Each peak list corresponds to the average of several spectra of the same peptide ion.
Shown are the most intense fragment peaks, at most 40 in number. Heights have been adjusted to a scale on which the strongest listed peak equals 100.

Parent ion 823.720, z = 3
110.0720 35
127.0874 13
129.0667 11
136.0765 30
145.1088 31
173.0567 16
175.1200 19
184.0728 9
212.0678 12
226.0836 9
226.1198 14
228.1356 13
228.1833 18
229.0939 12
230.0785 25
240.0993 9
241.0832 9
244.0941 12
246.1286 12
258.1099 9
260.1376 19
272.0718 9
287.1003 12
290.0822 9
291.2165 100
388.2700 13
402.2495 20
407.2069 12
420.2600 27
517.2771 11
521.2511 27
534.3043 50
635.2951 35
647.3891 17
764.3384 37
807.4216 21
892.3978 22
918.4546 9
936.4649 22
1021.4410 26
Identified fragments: 291.2165 y1+ | 420.2600 y2+ | 534.3043 y3+ | 647.3891 y4+ | 807.4216 y5+ | 936.4649 y6+ | 260.1376 b1+ | 407.2069 b2+ | 521.2511 b3+ | 635.2951 b4+ | 764.3384 b5+ | 892.3978 b6+ | 1021.4410 b7+ | 402.2495 y2-H2O+ | 517.2771 y3-NH3+ | 918.4546 y6-H2O+ | 173.0567 internal-DG | 226.0836 internal-NE-H2O | 228.1356 internal-IN | 229.0939 internal-NN | 230.0785 internal-ND | 240.0993 internal-EQ-H2O | 244.0941 internal-NE | 258.1099 internal-EQ | 272.0718 internal-EC(+57.02)-H2O | 287.1003 internal-NDG | 290.0822 internal-EC(+57.02) | 145.1088 whole tag
First choice: (+144.10)-DFNNEQEINDGIEC(+57.02)INEK(+144.10) [0.99]
Modified residues: an iTRAQ 4-plex tag on the N-terminus, carbamidomethylation on C14 and an iTRAQ 4-plex tag on K18; Molecular formula: C97[13C]6H161N27[15N]2O39S; Bond coverage: 13 of 17

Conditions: This one is from Plasmodium falciparum. Precursor fragmentation: HCD.